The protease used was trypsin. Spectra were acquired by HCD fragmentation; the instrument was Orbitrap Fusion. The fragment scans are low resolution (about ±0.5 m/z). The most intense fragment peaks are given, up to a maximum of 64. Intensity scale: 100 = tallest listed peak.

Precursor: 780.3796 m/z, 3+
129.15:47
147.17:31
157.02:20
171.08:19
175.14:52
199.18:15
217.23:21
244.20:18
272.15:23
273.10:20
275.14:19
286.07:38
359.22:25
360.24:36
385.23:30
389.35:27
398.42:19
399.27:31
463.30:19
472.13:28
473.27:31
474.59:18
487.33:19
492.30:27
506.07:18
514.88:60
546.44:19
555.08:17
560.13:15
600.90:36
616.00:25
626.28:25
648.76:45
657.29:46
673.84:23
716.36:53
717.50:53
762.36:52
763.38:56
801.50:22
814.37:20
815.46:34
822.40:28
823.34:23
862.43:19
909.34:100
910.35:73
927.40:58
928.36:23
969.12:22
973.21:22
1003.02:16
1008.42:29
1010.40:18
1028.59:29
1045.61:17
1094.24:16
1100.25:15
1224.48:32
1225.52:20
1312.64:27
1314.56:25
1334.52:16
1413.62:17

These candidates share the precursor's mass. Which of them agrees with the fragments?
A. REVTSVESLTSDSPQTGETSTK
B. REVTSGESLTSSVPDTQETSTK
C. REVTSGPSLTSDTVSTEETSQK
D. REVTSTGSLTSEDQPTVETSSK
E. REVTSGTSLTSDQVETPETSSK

The peptide is REVTSGPSLTSDTVSTEETSQK (C).

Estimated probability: 98%
Ions assigned: y(1) at 147.17, y(2) at 275.14, y(4) at 463.30, y(7) at 822.40, y(8) at 909.34, y(9) at 1008.42, y(11) at 1224.48, y(14)++ at 763.38, b(2) at 286.07, b(3) at 385.23, b(8) at 814.37, b(10) at 1028.59, b(10)++ at 514.88, b(12)++ at 616.00, y(19)-H2O++ at 969.12, b(10)-H2O at 1010.40, b(13)-NH3 at 1314.56, b(13)-H2O++ at 657.29, b(14)-NH3 at 1413.62, a(1) at 129.15, b(9) or y(18)++ at 927.40, y(8) M+1 at 910.35, y(11) M+1 at 1225.52